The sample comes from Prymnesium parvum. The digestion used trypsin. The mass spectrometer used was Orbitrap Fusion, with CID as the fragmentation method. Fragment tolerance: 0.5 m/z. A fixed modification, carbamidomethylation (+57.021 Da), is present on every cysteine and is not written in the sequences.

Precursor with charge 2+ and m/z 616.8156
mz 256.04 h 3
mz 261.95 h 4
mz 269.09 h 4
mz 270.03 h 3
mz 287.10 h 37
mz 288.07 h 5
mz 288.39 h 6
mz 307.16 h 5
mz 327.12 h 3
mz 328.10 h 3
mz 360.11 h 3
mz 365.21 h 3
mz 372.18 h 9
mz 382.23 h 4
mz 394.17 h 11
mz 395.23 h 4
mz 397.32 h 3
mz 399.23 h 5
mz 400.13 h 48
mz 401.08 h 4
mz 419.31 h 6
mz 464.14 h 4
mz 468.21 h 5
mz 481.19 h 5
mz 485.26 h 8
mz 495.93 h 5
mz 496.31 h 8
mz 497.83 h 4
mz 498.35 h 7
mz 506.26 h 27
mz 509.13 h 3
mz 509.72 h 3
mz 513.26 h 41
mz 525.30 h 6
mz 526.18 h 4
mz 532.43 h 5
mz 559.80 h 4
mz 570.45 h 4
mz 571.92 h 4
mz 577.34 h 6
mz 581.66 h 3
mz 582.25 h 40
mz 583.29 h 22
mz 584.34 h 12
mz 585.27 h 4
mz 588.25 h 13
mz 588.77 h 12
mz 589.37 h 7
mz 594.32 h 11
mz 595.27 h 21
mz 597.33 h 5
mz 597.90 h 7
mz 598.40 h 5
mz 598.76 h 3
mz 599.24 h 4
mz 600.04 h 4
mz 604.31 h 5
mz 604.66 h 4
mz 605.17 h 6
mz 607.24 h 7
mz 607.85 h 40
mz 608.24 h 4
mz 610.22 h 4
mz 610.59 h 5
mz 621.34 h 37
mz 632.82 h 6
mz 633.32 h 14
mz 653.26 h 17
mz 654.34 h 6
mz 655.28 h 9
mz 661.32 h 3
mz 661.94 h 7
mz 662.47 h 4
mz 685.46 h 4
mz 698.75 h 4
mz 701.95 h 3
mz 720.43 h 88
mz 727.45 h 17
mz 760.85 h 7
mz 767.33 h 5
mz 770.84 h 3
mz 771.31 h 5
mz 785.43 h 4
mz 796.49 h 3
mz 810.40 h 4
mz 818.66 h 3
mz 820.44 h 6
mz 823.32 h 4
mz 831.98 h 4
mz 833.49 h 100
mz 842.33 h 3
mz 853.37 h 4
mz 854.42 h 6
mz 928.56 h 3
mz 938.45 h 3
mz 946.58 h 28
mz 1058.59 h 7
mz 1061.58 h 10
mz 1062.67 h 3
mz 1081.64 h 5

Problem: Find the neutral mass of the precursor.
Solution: Using (m/z − 1.00728) × 2, the mass is 1231.617 Da.

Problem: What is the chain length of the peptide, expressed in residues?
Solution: 11 residues long.

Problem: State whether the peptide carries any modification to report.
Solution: None to report.

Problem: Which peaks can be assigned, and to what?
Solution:
269.09 → b3-H2O
287.10 → b3
372.18 → a4
382.23 → b4-H2O
400.13 → b4
401.08 → b4 isotope
419.31 → y3
496.31 → b5-NH3
506.26 → y4
513.26 → b5
594.32 → b6-H2O
595.27 → b6-NH3
604.31 → y5-NH3
607.85 → precursor-H2O++
621.34 → y5
720.43 → y6
727.45 → b7
796.49 → b8-H2O
833.49 → y7
946.58 → y8
1058.59 → b10
1061.58 → y9
1062.67 → y9 isotope

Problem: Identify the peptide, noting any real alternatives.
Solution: NGDILVDSMLR [0.99]

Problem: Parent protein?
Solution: FAD/NAD(P)-binding domain-containing protein (AB1Y20_016055, A0AB34K2N0), residues 391 to 401.

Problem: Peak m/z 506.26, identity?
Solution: m/z 506.26 represents y4, namely the last 4 residues (SMLR), charge 1+.

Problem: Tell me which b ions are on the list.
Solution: b3, b4, b5, b7 and b10.

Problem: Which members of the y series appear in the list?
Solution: y3, y4, y5, y6, y7, y8 and y9.